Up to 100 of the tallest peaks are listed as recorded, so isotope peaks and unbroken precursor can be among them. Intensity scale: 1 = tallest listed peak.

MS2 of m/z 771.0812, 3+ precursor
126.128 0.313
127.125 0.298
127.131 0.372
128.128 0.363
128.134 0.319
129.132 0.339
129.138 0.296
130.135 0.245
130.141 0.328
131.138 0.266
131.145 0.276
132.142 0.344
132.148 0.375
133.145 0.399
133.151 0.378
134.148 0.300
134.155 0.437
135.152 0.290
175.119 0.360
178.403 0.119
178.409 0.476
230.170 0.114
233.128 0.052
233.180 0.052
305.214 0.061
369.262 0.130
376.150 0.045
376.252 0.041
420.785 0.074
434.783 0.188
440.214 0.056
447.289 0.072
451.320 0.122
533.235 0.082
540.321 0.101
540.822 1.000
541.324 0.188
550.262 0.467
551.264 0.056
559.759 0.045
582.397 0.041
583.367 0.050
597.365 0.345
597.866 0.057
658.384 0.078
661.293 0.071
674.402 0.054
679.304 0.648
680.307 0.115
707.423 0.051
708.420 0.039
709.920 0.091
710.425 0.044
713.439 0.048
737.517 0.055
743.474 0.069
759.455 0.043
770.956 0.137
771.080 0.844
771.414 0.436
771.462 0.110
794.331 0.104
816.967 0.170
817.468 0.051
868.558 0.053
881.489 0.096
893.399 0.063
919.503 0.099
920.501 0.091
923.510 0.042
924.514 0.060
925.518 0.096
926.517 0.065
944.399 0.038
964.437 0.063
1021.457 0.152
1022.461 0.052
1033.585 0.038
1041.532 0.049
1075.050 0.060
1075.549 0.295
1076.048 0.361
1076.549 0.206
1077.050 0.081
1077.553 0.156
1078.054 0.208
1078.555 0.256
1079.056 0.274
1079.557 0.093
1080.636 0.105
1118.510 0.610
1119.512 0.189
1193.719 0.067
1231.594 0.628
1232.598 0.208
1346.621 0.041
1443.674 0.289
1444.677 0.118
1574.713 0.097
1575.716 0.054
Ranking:
1. [+304.2071]-K[+304.2071]MPDLPGAVDEPYDR [very high]
Modified residues: a TMTpro tag on the N-terminus and a TMTpro tag on K1
Chemical formula: C90[13C]14H165N21[15N]4O31S
Calculated mass: 2310.2175 Da
Error: +1.8 ppm
Explained intensity: 77%
Protein: Kynurenine--oxoglutarate transaminase 1 (KYAT1, Q16773)
Location: 350-364
Observed mass: 2310.222 Da
Residues the ladder does not order: P12-D14
Ions assigned:
126.128,tag reporter
127.125,tag reporter
127.131,tag reporter
128.128,tag reporter
128.134,tag reporter
129.132,tag reporter
129.138,tag reporter
130.135,tag reporter
130.141,tag reporter
131.138,tag reporter
131.145,tag reporter
132.142,tag reporter
132.148,tag reporter
133.145,tag reporter
133.151,tag reporter
134.148,tag reporter
134.155,tag reporter
135.152,tag reporter
175.119,y(1)
305.214,whole tag
369.262,b(1)++
376.150,internal PYD
434.783,b(2)++
440.214,internal PGAVD
533.235,y(4)-NH3
540.822,b(4)++
541.324,b(4)++ isotope
550.262,y(4)
551.264,y(4) isotope
559.759,y(10)++
597.365,b(5)++
597.866,b(5)++ isotope
661.293,y(5)-H2O
674.402,b(7)++
679.304,y(5)
680.307,y(5) isotope
709.920,b(8)++
710.425,b(8)++ isotope
737.517,b(1)
759.455,b(9)++
771.080,parent+++
771.414,parent+++ isotope
794.331,y(6)
816.967,b(10)++
817.468,b(10)++ isotope
868.558,b(2)
881.489,b(11)++
893.399,y(7)
964.437,y(8)
1021.457,y(9)
1022.461,y(9) isotope
1080.636,b(4)
1118.510,y(10)
1119.512,y(10) isotope
1193.719,b(5)
1231.594,y(11)
1232.598,y(11) isotope
1346.621,y(12)
1443.674,y(13)
1444.677,y(13) isotope
1574.713,y(14)
1575.716,y(14) isotope

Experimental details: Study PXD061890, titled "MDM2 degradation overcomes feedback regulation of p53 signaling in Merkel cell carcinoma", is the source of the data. The sample is from Homo sapiens. Digestion protease: trypsin. The instrument was Orbitrap Fusion Lumos, and the fragmentation method was HCD.